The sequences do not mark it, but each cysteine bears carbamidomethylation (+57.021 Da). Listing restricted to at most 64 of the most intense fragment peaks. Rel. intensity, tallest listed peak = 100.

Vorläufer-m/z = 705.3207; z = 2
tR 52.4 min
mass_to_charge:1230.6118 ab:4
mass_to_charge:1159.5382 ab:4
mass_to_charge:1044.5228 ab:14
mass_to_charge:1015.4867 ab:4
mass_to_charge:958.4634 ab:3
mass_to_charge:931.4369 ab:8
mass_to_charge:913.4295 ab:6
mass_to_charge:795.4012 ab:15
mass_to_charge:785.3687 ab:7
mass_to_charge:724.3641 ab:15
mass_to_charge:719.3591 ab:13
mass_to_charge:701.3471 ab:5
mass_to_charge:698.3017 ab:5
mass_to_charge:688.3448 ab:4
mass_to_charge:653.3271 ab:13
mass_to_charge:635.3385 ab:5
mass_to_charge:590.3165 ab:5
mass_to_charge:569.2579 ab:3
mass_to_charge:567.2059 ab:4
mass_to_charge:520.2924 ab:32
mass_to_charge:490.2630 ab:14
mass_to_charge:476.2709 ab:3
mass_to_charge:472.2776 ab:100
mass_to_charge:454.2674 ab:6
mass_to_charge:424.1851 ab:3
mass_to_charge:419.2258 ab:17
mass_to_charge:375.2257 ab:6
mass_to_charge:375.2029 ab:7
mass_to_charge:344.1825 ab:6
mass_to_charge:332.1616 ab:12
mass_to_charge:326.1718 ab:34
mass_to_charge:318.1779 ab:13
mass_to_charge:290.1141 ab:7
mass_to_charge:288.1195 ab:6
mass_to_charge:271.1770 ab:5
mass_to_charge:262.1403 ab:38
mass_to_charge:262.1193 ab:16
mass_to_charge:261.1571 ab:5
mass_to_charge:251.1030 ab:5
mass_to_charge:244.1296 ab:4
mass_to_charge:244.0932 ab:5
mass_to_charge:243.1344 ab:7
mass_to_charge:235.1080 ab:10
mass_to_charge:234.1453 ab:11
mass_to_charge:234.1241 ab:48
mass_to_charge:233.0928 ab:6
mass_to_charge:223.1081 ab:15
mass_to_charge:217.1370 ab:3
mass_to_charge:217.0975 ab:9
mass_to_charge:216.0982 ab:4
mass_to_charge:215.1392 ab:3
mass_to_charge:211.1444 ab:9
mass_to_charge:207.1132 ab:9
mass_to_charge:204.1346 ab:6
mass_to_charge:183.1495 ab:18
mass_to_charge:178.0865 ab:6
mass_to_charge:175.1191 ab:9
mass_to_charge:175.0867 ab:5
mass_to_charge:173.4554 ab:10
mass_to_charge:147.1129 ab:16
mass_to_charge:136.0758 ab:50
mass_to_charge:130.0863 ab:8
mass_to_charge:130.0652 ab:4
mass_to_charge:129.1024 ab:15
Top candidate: YSGSGYAAYATGGGK
Confidence: 0.99
Elemental formula: C62H88N16O22; Calculated monoisotopic mass: 1408.6259 Da; Precursor mass error: +0.7 ppm; Observed mass: 1408.627 Da; Order not fixed by the main ion series: Y1-S2, G3-S4
Peak assignments: 129.1024 is y(1)-H2O, 130.0863 is y(1)-NH3, 136.0758 is Imm-Y, 147.1129 is y(1), 204.1346 is y(2), 216.0982 is int TGG, 223.1081 is a(2), 233.0928 is b(2)-H2O, 244.1296 is y(3)-NH3, 251.1030 is b(2), 261.1571 is y(3), 290.1141 is b(3)-H2O, 318.1779 is y(4), 419.2258 is y(5), 490.2630 is y(6), 653.3271 is y(7), 724.3641 is y(8), 795.4012 is y(9), 958.4634 is y(10), 1015.4867 is y(11), 1159.5382 is y(13)

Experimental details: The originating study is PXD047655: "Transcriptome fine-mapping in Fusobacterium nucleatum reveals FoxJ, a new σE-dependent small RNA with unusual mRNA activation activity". The sample material stems from Fusobacterium nucleatum subsp. nucleatum ATCC 23726. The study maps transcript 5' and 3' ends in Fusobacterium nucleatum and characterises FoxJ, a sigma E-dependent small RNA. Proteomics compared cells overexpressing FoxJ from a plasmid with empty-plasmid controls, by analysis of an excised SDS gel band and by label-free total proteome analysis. Experimental condition: strain: ATCC 23726; material: cells; genome: NZ_CP028109.1. The protease used was trypsin. Fragmentation by HCD; spectra measured on Orbitrap Fusion.